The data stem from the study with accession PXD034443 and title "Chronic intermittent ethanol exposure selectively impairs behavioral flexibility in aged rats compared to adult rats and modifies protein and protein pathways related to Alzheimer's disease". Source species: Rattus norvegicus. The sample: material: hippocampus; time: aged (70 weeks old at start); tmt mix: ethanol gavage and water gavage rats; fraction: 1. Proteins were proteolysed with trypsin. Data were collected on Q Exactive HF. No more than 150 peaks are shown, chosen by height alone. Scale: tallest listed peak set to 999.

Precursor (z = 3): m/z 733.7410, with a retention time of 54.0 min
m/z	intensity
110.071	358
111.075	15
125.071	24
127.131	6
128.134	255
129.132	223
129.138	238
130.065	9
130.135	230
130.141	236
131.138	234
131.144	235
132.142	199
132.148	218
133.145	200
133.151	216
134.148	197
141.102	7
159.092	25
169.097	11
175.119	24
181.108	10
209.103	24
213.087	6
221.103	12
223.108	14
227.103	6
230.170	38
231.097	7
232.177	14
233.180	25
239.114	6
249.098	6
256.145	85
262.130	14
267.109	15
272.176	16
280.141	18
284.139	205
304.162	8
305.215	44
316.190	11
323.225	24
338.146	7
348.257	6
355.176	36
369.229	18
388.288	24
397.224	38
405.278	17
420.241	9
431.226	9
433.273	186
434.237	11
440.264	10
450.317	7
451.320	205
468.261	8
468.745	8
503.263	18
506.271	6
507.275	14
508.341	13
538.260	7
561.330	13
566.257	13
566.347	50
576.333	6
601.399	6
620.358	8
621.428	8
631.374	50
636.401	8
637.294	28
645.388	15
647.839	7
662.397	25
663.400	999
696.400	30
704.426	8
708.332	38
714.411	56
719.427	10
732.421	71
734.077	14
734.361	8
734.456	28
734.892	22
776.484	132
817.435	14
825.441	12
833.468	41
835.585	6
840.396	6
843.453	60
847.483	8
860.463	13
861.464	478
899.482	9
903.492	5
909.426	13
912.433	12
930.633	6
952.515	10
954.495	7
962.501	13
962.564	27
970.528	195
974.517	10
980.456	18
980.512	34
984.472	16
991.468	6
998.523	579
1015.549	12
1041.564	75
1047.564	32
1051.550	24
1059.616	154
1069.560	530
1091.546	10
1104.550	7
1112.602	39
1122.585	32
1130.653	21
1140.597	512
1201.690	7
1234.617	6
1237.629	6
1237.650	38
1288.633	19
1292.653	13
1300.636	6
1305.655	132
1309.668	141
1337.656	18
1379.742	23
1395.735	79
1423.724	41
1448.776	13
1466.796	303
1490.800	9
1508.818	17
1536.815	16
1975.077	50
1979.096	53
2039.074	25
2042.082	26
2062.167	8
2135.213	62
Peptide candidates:
1) (+304.21)-QPTTEHAAPWIPDK(+304.21): near certain
Mods: a TMTpro tag on the N-terminus and a TMTpro tag on K14; Calculated monoisotopic mass: 2198.1981 Da; Mass error: +1.4 ppm; Share of listed intensity explained: 82%; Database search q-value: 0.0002; Species: Rattus norvegicus
Marked peaks: 110.071 = imm(H), 111.075 = imm(H) iso1, 127.131 = reporter ion, 128.134 = reporter ion, 129.132 = reporter ion, 129.138 = reporter ion, 130.135 = reporter ion, 130.141 = reporter ion, 131.138 = reporter ion, 131.144 = reporter ion, 132.142 = reporter ion, 132.148 = reporter ion, 133.145 = reporter ion, 133.151 = reporter ion, 134.148 = reporter ion, 141.102 = int AP-CO, 159.092 = imm(W), 169.097 = int AP, 181.108 = int HA-CO, 209.103 = int HA, 213.087 = int PD, 231.097 = int TE, 239.114 = int EH-CO, 249.098 = int EH-H2O, 256.145 = int PW-CO, 267.109 = int EH, 280.141 = int HAA, 284.139 = int PW, 305.215 = cleaved tag, 338.146 = int EHA, 355.176 = int APW, 397.224 = int PWI, 405.278 = a1, 433.273 = b1, 451.320 = y1, 468.261 = int APWI, 566.257 = int PTTEH, 566.347 = y2, 631.374 = b3, 637.294 = int PTTEHA, 645.388 = y3-H2O, 663.400 = y3, 714.411 = b4-H2O, 776.484 = y4, 817.435 = b12^2, 833.468 = a5, 843.453 = b5-H2O, 861.464 = b5, 962.564 = y5, 970.528 = a6, 980.512 = b6-H2O, 998.523 = b6, 1041.564 = a7, 1051.550 = b7-H2O, 1059.616 = y6, 1069.560 = b7, 1112.602 = a8, 1122.585 = b8-H2O, 1130.653 = y7, 1140.597 = b8, 1201.690 = y8, 1237.650 = b9, 1395.735 = a10, 1423.724 = b10, 1508.818 = a11, 1536.815 = b11